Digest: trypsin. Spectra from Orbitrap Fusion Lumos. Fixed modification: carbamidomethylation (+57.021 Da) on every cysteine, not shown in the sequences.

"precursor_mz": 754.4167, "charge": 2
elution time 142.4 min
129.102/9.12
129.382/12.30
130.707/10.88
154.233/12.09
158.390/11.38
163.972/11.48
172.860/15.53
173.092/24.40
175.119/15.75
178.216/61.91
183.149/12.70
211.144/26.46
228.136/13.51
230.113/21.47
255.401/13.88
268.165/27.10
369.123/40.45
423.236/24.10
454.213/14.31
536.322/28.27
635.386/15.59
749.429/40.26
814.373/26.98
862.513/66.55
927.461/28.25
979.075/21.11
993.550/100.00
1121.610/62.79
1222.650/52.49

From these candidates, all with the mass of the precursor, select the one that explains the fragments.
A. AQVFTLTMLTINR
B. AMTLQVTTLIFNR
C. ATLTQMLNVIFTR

Best fit: C

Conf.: confident, 99%
Identified fragments: y8 (993.550); y7 (862.513); y9 (1121.610); y10 (1222.650); y6 (749.429); y4 (536.322); b3-H2O (268.165); b2 (173.092); y3 (423.236); int. TQ (230.113); y1 (175.119); y5 (635.386); int. LN (228.136)